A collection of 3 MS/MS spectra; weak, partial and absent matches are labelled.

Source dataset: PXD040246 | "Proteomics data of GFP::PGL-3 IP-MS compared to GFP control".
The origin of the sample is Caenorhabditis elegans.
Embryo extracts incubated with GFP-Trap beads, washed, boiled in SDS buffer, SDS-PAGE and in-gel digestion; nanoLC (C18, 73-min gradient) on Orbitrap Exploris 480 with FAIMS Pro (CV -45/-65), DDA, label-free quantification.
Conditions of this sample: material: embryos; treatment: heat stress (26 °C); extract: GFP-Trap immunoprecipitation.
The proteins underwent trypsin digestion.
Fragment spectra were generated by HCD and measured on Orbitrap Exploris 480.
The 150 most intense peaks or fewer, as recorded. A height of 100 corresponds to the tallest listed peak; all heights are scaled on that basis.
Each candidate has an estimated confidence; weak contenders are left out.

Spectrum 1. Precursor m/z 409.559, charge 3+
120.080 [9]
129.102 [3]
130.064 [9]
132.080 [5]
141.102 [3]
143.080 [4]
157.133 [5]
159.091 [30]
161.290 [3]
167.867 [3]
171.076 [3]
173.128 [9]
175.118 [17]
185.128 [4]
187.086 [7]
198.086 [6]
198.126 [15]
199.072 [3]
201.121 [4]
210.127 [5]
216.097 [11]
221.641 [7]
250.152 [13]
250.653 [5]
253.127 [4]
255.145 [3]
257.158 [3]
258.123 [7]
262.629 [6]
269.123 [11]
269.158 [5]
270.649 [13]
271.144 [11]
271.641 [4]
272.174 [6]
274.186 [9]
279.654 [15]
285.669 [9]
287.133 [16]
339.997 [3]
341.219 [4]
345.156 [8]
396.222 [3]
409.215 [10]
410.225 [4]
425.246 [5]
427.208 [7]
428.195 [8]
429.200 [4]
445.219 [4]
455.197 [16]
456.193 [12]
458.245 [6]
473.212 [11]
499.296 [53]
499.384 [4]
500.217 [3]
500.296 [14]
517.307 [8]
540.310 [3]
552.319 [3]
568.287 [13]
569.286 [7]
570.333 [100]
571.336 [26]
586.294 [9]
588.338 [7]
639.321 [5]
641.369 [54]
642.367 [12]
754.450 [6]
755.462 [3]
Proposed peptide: no peptide assigned

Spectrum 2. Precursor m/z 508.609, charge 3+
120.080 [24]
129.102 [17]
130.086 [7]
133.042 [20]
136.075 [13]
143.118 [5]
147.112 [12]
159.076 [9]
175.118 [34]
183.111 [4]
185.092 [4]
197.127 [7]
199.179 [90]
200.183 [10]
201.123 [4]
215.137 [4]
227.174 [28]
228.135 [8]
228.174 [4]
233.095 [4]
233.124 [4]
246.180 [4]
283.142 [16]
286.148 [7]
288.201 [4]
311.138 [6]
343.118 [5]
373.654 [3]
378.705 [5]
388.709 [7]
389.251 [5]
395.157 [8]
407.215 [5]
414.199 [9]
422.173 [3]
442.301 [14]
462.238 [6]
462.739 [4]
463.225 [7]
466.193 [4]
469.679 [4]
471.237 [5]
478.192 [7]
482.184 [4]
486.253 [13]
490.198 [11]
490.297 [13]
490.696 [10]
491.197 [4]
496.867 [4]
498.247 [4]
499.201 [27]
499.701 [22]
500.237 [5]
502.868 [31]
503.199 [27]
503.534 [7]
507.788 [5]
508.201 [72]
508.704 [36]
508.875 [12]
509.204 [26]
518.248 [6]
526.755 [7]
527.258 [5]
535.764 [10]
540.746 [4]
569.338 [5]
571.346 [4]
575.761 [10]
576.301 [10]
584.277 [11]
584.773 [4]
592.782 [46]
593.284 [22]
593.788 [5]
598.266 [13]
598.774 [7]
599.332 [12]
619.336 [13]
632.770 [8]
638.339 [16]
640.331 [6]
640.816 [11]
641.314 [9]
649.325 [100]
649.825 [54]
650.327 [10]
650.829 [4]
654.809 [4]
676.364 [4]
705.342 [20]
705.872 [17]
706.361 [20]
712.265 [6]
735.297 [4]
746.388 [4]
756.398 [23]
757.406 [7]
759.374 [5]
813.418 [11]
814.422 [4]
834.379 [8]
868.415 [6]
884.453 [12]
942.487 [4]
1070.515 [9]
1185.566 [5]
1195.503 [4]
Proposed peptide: IILNE[+57.0215]QHETTIR
Chance of being right: 60%
Not ruled out: IILNEQH[+57.0215]ETTIR - 10%; something else - 30%
Annotation (best match): 175.118 is y1, 197.127 is int. TI-H2O, 199.179 is a2, 200.183 is a2 M+1, 215.137 is int. TI, 227.174 is b2, 228.135 is int. LN, 288.201 is y2, 378.705 is y6^2, 389.251 is y3, 414.199 is int. LNE[+57.0215], 490.297 is y4, 526.755 is y8-H2O^2, 527.258 is y8-H2O^2 M+1, 535.764 is y8^2, 584.277 is y9-NH3^2, 584.773 is y9-NH3^2 M+1, 592.782 is y9^2, 593.284 is y9^2 M+1, 593.788 is y9^2 M+2, 619.336 is y5, 640.816 is y10-NH3^2, 641.314 is y10-NH3^2 M+1, 649.325 is y10^2, 649.825 is y10^2 M+1, 650.327 is y10^2 M+2, 650.829 is y10^2 M+3, 705.872 is y11^2, 756.398 is y6, 757.406 is y6 M+1, 884.453 is y7, 1070.515 is y8

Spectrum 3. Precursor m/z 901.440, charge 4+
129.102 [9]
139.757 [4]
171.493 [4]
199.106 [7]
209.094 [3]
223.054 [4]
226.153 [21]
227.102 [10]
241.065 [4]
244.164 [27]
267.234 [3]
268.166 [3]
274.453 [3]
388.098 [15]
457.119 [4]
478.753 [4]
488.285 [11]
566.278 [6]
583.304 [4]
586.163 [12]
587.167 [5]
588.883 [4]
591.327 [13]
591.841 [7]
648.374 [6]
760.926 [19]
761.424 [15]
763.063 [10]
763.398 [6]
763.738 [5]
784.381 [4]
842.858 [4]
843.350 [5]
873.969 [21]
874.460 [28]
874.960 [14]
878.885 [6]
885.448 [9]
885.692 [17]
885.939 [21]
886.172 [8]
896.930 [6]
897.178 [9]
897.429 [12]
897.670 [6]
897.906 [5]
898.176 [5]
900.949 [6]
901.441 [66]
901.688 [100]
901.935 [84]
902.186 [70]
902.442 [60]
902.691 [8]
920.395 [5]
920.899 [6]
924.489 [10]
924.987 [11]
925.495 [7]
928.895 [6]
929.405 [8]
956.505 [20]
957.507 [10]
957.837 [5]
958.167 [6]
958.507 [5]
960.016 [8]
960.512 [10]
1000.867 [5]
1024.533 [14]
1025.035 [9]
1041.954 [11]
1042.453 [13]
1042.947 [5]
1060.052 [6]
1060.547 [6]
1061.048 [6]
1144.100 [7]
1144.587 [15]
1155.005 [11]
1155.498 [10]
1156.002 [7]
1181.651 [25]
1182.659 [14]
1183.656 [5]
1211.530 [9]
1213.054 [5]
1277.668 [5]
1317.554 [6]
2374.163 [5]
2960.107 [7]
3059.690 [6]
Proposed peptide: C[+39.9949]PM[+15.9949]SEEPKKETPAAEATPEPEIPKPEEIPFPK
Chance of being right: 40%
Not ruled out: something else - 60%
Annotation: 129.102 is y1-H2O, 199.106 is int. TP, 223.054 is b2-H2O, 226.153 is y2-H2O, 227.102 is int. EP, 241.065 is b2, 244.164 is y2, 388.098 is b3, 457.119 is b4-H2O, 478.753 is y8^2, 488.285 is y4, 566.278 is int. PEPEI, 586.163 is b5-H2O, 587.167 is b5-H2O M+1, 591.327 is y10^2, 760.926 is y13^2, 761.424 is y13^2 M+1, 763.063 is y21^3, 763.398 is y21^3 M+1, 763.738 is y21^3 M+2, 842.858 is b15^2, 873.969 is y15^2, 896.930 is precursor-H2O^4, 897.178 is precursor-NH3^4, 897.429 is precursor-NH3^4 M+1, 920.395 is b17-NH3^2, 920.899 is b17-NH3^2 M+1, 924.489 is y16^2, 924.987 is y16^2 M+1, 925.495 is y16^2 M+2, 928.895 is b17^2, 956.505 is y8, 957.507 is y8 M+1, 958.507 is y8 M+2, 960.016 is y17^2, 960.512 is y17^2 M+1, 1024.533 is y18^2, 1025.035 is y18^2 M+1, 1041.954 is b19^2, 1042.453 is b19^2 M+1, 1042.947 is b19^2 M+2, 1060.052 is y19^2, 1060.547 is y19^2 M+1, 1061.048 is y19^2 M+2, 1144.100 is y21^2, 1155.005 is b21^2, 1155.498 is b21^2 M+1, 1156.002 is b21^2 M+2, 1181.651 is y10, 1182.659 is y10 M+1, 1183.656 is y10 M+2, 1211.530 is b22^2